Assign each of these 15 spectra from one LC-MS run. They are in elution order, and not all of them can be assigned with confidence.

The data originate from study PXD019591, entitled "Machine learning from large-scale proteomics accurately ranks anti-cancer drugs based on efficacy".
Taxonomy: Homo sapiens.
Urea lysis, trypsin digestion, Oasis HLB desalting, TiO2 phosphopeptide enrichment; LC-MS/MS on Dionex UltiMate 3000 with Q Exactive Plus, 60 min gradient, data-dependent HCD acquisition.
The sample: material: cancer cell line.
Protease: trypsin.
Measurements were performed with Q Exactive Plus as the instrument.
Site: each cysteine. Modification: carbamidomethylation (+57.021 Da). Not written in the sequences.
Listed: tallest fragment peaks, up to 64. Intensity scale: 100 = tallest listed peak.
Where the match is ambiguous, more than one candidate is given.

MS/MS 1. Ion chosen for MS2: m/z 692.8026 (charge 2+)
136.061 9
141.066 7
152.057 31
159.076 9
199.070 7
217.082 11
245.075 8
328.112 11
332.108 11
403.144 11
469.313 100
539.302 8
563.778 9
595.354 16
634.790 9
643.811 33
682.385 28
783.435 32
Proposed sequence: ASEDTTSGS(ph)PPKK - 95%
Source protein: Apoptosis inhibitor 5 (API5, Q9BZZ5)
Interpreted peaks: b2-H2O+ = 141.066, b2+ = 159.076, int. SE-H2O = 199.070, int. SE = 217.082, int. ED = 245.075, int. SED = 332.108, b4+ = 403.144, y4+ = 469.313, y6-H3PO4+ = 595.354, p-H3PO4++ = 643.811, y7-H3PO4+ = 682.385, y8-H3PO4+ = 783.435

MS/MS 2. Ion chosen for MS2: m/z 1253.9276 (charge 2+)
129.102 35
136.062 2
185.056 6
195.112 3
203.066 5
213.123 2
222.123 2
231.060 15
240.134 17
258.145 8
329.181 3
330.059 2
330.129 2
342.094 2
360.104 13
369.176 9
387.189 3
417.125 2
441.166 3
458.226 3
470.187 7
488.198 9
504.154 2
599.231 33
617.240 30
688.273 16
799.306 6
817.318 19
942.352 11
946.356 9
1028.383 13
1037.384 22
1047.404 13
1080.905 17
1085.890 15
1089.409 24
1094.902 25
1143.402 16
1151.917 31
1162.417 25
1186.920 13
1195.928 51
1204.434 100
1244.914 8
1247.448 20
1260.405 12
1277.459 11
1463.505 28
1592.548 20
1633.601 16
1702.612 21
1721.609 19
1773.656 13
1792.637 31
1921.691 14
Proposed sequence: DDEKEAEEGEDDRDSANGEDDS(ph) - 95%
Source protein: Heterogeneous nuclear ribonucleoproteins C1/C2 (HNRNPC, P07910)
Interpreted peaks: a2+ = 203.066, b2+ = 231.060, int. EK-H2O = 240.134, int. EK = 258.145, int. KEA = 329.181, int. EAE = 330.129, b3-H2O+ = 342.094, b3+ = 360.104, int. EKE-H2O = 369.176, int. EKE = 387.189, int. GEDD = 417.125, int. EKEA = 458.226, b4-H2O+ = 470.187, b4+ = 488.198, y5-H3PO4+ = 504.154, b5-H2O+ = 599.231, b5+ = 617.240, b6+ = 688.273, b7-H2O+ = 799.306, b7+ = 817.318, b8+ = 946.356, b19-H2O++ = 1037.384, y10-H3PO4+ = 1047.404, b20-H2O++ = 1094.902, y11-H3PO4+ = 1162.417, p-H2O++ = 1244.914, b11+ = 1247.448, y11+ = 1260.405, y12-H3PO4+ = 1277.459, y14-H3PO4+ = 1463.505, y15-H3PO4+ = 1592.548, b14+ = 1633.601, b15-H2O+ = 1702.612, y16-H3PO4+ = 1721.609, b16-H2O+ = 1773.656, y17-H3PO4+ = 1792.637, y18-H3PO4+ = 1921.691

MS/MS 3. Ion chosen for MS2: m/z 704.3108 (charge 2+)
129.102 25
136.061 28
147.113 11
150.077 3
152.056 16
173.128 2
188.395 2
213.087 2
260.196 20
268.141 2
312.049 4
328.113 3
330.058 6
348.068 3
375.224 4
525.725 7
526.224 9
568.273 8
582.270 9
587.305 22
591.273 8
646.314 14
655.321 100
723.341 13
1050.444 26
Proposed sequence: (pyro)-QREEKS(ph)PDDLK - 99%
Source protein: M-phase phosphoprotein 8 (MPHOSPH8, Q99549)
Interpreted peaks: y1-H2O+ = 129.102, y1+ = 147.113, int. PD = 213.087, y2+ = 260.196, b2+ = 268.141, int. PDD = 328.113, y3+ = 375.224, b9-H3PO4++ = 525.725, b4+ = 526.224, b10-H3PO4++ = 582.270, y5+ = 587.305, p-H3PO4++ = 655.321, b6-H3PO4+ = 723.341, b9-H3PO4+ = 1050.444

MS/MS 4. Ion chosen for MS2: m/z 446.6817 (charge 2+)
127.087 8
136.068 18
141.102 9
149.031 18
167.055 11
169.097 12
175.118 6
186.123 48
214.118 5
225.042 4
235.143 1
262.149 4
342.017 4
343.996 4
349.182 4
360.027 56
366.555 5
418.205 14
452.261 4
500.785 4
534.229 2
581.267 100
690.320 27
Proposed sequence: NVYS(ph)SSR - 90%
Source protein: Serine/arginine-rich splicing factor 10 (SRSF10, O75494)
Interpreted peaks: y1+ = 175.118, a2+ = 186.123, b2+ = 214.118, y2+ = 262.149, y3+ = 349.182, y4-H3PO4+ = 418.205, y5-H3PO4+ = 581.267

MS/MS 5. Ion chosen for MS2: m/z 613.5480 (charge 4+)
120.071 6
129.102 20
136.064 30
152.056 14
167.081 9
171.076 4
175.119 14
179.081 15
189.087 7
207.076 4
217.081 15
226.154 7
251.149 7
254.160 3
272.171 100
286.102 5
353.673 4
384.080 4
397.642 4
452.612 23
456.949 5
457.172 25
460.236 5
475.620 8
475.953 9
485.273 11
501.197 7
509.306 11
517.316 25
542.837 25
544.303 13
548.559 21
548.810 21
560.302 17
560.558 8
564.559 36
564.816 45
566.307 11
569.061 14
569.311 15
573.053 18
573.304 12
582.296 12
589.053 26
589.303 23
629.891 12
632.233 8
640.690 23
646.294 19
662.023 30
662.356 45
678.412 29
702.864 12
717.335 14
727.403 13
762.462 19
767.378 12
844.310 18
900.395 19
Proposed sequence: RVGM(ox)ADANS(ph)PPKPLSKPRT(ph)PR - 85%
Source protein: DNA (cytosine-5)-methyltransferase 1 (DNMT1, P26358)
Interpreted peaks: y1+ = 175.119, y2-H2O+ = 254.160, y2+ = 272.171, y5++ = 353.673, b4+ = 460.236, y12+++ = 485.273, y9-H3PO4++ = 517.316, y9++ = 566.307, b6-CH4SO+ = 582.296, p-H3PO4++++ = 589.053, p-H3PO4++++ 13C = 589.303, y11-H3PO4++ = 629.891, b6+ = 646.294, y12-H3PO4++ = 678.412, b7+ = 717.335, y12++ = 727.403, b8-CH4SO+ = 767.378, b9-H3PO4+ = 900.395

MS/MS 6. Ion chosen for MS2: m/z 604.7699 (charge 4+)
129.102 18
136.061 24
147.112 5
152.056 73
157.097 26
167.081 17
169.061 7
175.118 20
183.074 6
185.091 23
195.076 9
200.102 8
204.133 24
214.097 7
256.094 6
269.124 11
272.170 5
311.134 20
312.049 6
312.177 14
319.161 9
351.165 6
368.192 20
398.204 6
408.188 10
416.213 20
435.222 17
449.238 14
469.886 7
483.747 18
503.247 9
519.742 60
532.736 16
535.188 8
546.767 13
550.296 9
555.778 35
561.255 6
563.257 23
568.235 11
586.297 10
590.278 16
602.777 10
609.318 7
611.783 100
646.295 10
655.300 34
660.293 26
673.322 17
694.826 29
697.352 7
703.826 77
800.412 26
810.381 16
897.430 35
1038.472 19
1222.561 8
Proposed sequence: AQS(ph)VSLEGSAPSPSPMHSHHHR - 90% or AQSVS(ph)LEGSAPSPSPMHSHHHR - 5%
These differ only in where the modification sits.
Source protein: RAS guanyl-releasing protein 2 (RASGRP2, Q7LDG7)
Interpreted peaks, taking the likeliest candidate: int. PS-CO = 157.097, int. PS-H2O = 167.081, y1+ = 175.118, b2-NH3+ = 183.074, int. PS = 185.091, b2+ = 200.102, b3-H3PO4+ = 269.124, y2+ = 312.177, b4-H3PO4+ = 368.192, y10+++ = 408.188, y3+ = 449.238, y8++ = 519.742, b5-H2O+ = 535.188, y9++ = 563.257, y4+ = 586.297, y10-H2O++ = 602.777, y10++ = 611.783, y11-H2O++ = 646.295, y11++ = 655.300, y5+ = 673.322, y12-H2O++ = 694.826, b7-H3PO4+ = 697.352, y12++ = 703.826, y6+ = 810.381, y8+ = 1038.472, y10+ = 1222.561

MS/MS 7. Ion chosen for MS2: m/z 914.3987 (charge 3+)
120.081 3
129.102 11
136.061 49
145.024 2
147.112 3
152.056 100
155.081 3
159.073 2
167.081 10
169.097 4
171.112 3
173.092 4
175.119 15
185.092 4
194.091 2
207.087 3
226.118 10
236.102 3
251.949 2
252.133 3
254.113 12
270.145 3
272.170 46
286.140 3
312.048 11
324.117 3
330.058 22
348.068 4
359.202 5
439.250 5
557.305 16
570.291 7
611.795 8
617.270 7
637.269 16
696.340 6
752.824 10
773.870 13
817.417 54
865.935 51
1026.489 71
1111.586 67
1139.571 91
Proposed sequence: ATASPRPSSGNIPSSPTAS(ph)GGGS(ph)PTSPR - 30% or ATASPRPSSGNIPSS(ph)PTASGGGS(ph)PTSPR - 15% or ATASPRPSSGNIPSSPT(ph)ASGGGS(ph)PTSPR - 10% or ATASPRPSSGNIPSS(ph)PTAS(ph)GGGSPTSPR - 5%
These differ only in where the modification sits.
Interpreted peaks, taking the likeliest candidate: b2-H2O+ = 155.081, b2+ = 173.092, y1+ = 175.119, b3-H2O+ = 226.118, int. PTA-H2O = 252.133, int. PTA = 270.145, y2+ = 272.170, int. SPT = 286.140, y3+ = 359.202, y5+ = 557.305, b12++ = 570.291, y13-H3PO4++ = 617.270, y16-H3PO4++ = 752.824, b11+ = 1026.489, a12+ = 1111.586, b12+ = 1139.571

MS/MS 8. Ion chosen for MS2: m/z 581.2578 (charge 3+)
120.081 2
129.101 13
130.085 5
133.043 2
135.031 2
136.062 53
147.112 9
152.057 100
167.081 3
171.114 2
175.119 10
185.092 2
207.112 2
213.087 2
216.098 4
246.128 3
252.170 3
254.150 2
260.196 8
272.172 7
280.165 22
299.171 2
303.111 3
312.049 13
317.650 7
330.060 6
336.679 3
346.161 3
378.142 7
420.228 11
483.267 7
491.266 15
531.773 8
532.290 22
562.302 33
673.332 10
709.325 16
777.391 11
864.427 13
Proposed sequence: S(ph)PLGGGGGSGASSQAACLK - 90% or SPLGGGGGS(ph)GASSQAACLK - 5%
These differ only in where the modification sits.
Source protein: Male-specific lethal 1 homolog (MSL1, Q68DK7)
Interpreted peaks, taking the likeliest candidate: y1-H2O+ = 129.101, y1-NH3+ = 130.085, imm. C(cam) = 133.043, y1+ = 147.112, b2-H3PO4+ = 167.081, int. SGA = 216.098, y2+ = 260.196, b3-H3PO4+ = 280.165, int. AAC = 303.111, b3+ = 378.142, y3+ = 420.228, y4+ = 491.266, y5+ = 562.302, y6-NH3+ = 673.332, b10-H3PO4+ = 709.325, y7+ = 777.391, y8+ = 864.427

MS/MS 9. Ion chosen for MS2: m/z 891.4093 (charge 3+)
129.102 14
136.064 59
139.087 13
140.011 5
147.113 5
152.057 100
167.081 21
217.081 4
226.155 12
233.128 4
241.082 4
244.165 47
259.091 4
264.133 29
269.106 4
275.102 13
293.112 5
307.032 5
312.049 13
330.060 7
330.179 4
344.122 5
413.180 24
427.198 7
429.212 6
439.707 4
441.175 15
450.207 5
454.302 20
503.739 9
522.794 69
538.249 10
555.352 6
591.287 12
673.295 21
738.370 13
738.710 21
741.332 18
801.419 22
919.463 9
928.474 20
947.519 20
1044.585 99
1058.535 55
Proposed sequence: EYS(ph)PPYAPSHQQYPPSHATPLPK - 90%
Source protein: Zinc finger CCCH domain-containing protein 4 (ZC3H4, Q9UPT8)
Interpreted peaks: y1-H2O+ = 129.102, y1+ = 147.113, y2-H2O+ = 226.155, y2+ = 244.165, b2-H2O+ = 275.102, b2+ = 293.112, int. PPYA = 429.212, int. PSHQ = 450.207, y4+ = 454.302, y10++ = 522.794, y5+ = 555.352, int. PPSHAT = 591.287, y20+++ = 738.370, y20+++ 13C = 738.710, int. PSHQQY = 741.332, y17-H2O++ = 919.463, y17++ = 928.474, y9+ = 947.519, y10+ = 1044.585, y19++ = 1058.535

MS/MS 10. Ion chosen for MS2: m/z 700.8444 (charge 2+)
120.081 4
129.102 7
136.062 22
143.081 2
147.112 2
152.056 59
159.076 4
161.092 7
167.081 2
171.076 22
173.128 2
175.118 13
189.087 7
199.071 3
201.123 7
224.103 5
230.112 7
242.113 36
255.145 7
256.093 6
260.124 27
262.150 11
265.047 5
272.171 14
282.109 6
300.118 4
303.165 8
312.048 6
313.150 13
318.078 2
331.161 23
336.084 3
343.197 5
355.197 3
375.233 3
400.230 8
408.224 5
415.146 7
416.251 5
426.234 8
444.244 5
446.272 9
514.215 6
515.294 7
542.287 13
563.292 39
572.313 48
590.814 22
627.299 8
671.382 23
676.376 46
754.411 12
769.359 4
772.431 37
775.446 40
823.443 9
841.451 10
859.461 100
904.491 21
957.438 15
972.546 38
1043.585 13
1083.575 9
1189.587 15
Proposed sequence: TSAALSTVGS(ph)AISR - 99%
Source protein: Tumor protein D54 (TPD52L2, O43399)
Interpreted peaks: int. AA = 143.081, int. SA = 159.076, a2+ = 161.092, b2-H2O+ = 171.076, int. LS-CO = 173.128, y1+ = 175.118, b2+ = 189.087, int. LS = 201.123, int. SAA = 230.112, b3-H2O+ = 242.113, b3+ = 260.124, y2+ = 262.150, a4+ = 303.165, b4-H2O+ = 313.150, b4+ = 331.161, int. SAAL = 343.197, y3+ = 375.233, a5+ = 416.251, b5-H2O+ = 426.234, b5+ = 444.244, y4+ = 446.272, y5-H3PO4+ = 515.294, y6-H3PO4+ = 572.313, y7-H3PO4+ = 671.382, y7+ = 769.359, y8-H3PO4+ = 772.431, y9-H3PO4+ = 859.461, y9+ = 957.438, y10-H3PO4+ = 972.546, y11-H3PO4+ = 1043.585

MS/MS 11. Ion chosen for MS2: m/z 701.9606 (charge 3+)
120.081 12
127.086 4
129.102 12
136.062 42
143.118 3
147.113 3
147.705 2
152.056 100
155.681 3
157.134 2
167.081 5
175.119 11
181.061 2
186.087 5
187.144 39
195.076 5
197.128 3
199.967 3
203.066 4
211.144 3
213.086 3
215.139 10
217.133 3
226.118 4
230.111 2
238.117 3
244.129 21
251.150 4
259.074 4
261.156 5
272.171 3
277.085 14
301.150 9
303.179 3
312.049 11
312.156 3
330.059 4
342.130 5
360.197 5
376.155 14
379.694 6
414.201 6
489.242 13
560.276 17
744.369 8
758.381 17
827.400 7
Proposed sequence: M(ox)EVGPFSTGQES(ph)PTAENAR - 90%
Source protein: Ribosomal biogenesis protein LAS1L (LAS1L, Q9Y4W2)
Interpreted peaks: imm. F = 120.081, y1+ = 175.119, b2-CH4SO+ = 213.086, b2-H2O+ = 259.074, b2+ = 277.085, b3-CH4SO+ = 312.156, y3+ = 360.197, b3+ = 376.155, y7++ = 379.694, y8-H3PO4++ = 414.201, y4+ = 489.242, y5+ = 560.276, y7+ = 758.381, y8-H3PO4+ = 827.400

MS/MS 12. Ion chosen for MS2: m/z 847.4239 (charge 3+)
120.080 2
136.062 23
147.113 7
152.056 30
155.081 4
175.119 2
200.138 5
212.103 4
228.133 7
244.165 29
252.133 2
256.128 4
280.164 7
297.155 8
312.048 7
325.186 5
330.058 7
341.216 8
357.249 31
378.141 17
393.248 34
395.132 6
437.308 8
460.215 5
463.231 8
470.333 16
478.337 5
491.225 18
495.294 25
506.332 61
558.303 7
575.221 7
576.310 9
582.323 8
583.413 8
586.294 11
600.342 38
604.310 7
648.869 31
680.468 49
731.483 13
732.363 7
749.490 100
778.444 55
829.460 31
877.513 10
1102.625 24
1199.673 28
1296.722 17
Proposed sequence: NLS(ph)PTPASPNQGPPPQVPVSPGPPK - 98%
Source protein: Endoplasmic reticulum junction formation protein lunapark (LNPK, Q9C0E8)
Interpreted peaks: y1+ = 147.113, a2+ = 200.138, b2+ = 228.133, y2+ = 244.165, int. GPP = 252.133, int. PAS = 256.128, b3-H3PO4+ = 297.155, int. PQV = 325.186, y3+ = 341.216, int. LS(ph)P = 378.141, b3+ = 395.132, y5+ = 495.294, b5-H2O+ = 575.221, y6+ = 582.323, y12++ = 600.342, y13++ = 648.869, y8+ = 778.444, y9+ = 877.513, y11+ = 1102.625, y12+ = 1199.673, y13+ = 1296.722

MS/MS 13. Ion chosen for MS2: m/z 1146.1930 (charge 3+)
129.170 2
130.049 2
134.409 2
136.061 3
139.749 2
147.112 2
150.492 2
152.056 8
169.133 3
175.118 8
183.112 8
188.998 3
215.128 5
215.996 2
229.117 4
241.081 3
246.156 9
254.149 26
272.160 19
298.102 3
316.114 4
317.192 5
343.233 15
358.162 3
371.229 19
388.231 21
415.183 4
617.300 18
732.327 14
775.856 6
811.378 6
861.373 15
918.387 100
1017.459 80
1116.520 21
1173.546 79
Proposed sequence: VTAVPVS(ph)AADSTEELAEVEEGVGVVGEDNDAAAR - 45% or VTAVPVSAADS(ph)TEELAEVEEGVGVVGEDNDAAAR - 30% or VTAVPVSAADST(ph)EELAEVEEGVGVVGEDNDAAAR - 15%
These differ only in where the modification sits.
Source protein: M-phase phosphoprotein 8 (MPHOSPH8, Q99549)
Interpreted peaks, taking the likeliest candidate: y1+ = 175.118, b2-H2O+ = 183.112, int. EV = 229.117, y2+ = 246.156, b3-H2O+ = 254.149, b3+ = 272.160, int. EEG-H2O = 298.102, int. EEG = 316.114, y3+ = 317.192, a4+ = 343.233, int. EVE = 358.162, b4+ = 371.229, y4+ = 388.231, int. VEEG = 415.183, y6+ = 617.300, y7+ = 732.327, y8+ = 861.373, y9+ = 918.387, y10+ = 1017.459, y11+ = 1116.520, y12+ = 1173.546

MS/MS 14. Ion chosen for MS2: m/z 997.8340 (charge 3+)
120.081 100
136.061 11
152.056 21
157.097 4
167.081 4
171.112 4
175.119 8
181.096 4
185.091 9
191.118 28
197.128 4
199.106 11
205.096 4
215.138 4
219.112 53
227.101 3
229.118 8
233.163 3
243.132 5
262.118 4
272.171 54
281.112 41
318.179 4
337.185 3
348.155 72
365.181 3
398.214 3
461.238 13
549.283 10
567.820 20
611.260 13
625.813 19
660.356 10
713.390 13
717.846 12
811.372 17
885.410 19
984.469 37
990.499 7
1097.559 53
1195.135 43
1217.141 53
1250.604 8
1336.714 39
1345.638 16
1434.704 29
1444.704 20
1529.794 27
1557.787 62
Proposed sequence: FAELPEFRPEEVLPSPTLQSLATS(ph)PR - 85%
Source protein: Protein capicua homolog (CIC, Q96RK0)
Interpreted peaks: imm. F = 120.081, int. PS-CO = 157.097, int. PS-H2O = 167.081, int. PT-CO = 171.112, y1+ = 175.119, int. PT-H2O = 181.096, int. PS = 185.091, a2+ = 191.118, int. TL-H2O = 197.128, int. PT = 199.106, int. TL = 215.138, b2+ = 219.112, int. PE = 227.101, int. EV = 229.118, int. EL = 243.132, y2+ = 272.171, b3+ = 348.155, b4+ = 461.238, y5+ = 611.260, y11++ = 625.813, y7-H3PO4+ = 713.390, y13++ = 717.846, y7+ = 811.372, b8+ = 990.499, y22-H3PO4++ = 1217.141, y11+ = 1250.604, y13-H3PO4+ = 1336.714, b11+ = 1345.638, y13+ = 1434.704, b12+ = 1444.704, a13+ = 1529.794, b13+ = 1557.787

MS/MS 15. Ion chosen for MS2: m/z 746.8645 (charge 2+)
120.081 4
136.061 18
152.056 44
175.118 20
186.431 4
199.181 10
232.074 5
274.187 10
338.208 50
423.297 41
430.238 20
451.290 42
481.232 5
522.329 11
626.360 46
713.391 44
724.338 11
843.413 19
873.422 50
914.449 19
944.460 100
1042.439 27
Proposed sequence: (pyro)-QILIACSPVSS(ph)VR - 55% or (pyro)-QILIACSPVS(ph)SVR - 40%
These differ only in where the modification sits.
Source protein: Deoxynucleotidyltransferase terminal-interacting protein 2 (DNTTIP2, Q5QJE6)
Interpreted peaks, taking the likeliest candidate: y1+ = 175.118, int. AC = 232.074, y2+ = 274.187, b3+ = 338.208, a4+ = 423.297, y4-H3PO4+ = 430.238, b4+ = 451.290, b5+ = 522.329, y6-H3PO4+ = 626.360, y7-H3PO4+ = 713.391, y6+ = 724.338, y8-H3PO4+ = 873.422, y9-H3PO4+ = 944.460, y9+ = 1042.439